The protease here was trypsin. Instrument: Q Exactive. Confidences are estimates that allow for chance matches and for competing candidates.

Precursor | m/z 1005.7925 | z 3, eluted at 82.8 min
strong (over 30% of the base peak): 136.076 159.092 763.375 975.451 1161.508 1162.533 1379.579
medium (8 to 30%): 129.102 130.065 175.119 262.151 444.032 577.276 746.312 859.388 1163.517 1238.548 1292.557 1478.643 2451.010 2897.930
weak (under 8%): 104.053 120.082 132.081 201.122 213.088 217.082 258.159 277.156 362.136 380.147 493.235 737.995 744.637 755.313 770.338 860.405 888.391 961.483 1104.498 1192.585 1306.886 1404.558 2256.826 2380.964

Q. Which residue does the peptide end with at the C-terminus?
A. Arginine [R].

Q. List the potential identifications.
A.
- GC[+57.0215]KDADVLYTDIWVSMGEPDSVWESR | 99%

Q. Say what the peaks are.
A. 175.119 is y1, 262.151 is y2, 577.276 is y4, 763.375 is y6, 975.451 is y8, 1104.498 is y9, 1161.508 is y10, 1292.557 is y11, 1379.579 is y12, 1478.643 is y13, 746.312 is b7, 859.388 is b8, 1238.548 is b11, 860.405 is y7-H2O, 213.088 is int PD, 217.082 is int TD, 277.156 is int LY, 362.136 is int YTD-H2O, 380.147 is int YTD, 104.053 is imm(M), 136.076 is imm(Y), 159.092 is imm(W)

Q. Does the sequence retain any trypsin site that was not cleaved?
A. 1 left uncut: after K3.

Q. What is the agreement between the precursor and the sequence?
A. The calculated m/z comes out at 1005.7882, for an error of +4.3 ppm.

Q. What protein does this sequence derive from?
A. Ornithine carbamoyltransferase (HMPREF9195_01151, A0AA87TEX5, Treponema medium), residues 221 to 246.